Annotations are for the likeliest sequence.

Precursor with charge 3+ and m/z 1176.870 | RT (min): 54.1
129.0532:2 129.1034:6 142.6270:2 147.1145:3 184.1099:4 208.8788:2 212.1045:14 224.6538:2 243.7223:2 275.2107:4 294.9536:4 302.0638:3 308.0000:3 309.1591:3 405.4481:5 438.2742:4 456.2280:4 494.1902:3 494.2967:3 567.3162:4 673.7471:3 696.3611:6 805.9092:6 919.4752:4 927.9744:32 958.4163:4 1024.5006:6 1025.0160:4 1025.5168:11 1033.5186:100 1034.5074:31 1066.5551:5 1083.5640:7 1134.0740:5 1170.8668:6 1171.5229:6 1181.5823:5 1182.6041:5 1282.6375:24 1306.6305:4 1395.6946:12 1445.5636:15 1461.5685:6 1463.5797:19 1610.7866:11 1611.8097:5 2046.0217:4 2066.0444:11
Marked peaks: 1033.5186 is y17²⁺ | 927.9744 is y15²⁺ | 1282.6375 is y10 | 1463.5797 is b13 | 1445.5636 is b13-H2O | 212.1045 is int(PN) | 1395.6946 is y11 | 1610.7866 is y13 | 2066.0444 is y17 | 696.3611 is y5 | 805.9092 is y13²⁺ | 1170.8668 is precursor-H2O³⁺ | 129.1034 is y1-H2O | 1024.5006 is y17-H2O²⁺ | 1066.5551 is y8 | 1181.5823 is y9 | 184.1099 is int(PN-CO) | 275.2107 is y2 | 438.2742 is y3 | 1025.0160 is y17-NH3²⁺ | 567.3162 is y4 | 456.2280 is int(PNPF) | 147.1145 is y1 | 673.7471 is b12-H2O²⁺ | 494.1902 is b9-H2O²⁺ | 309.1591 is int(PNP)
Plausible peptides: {"[Acetyl]-GDEDTKDDSEETVPNPFSQLTDQELEEYKK": "90%"}
Elemental formula: C149H226N36O63 | Share of listed intensity explained: 72% | Bond coverage: 12 of 29 | Species: Homo sapiens | Order taken from the database: G1-V13, P14-N15, P16-F17, S18-Q19, Q23-L25

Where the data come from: The sample is from Homo sapiens. Proteins were digested with trypsin. Ions fragmented via HCD.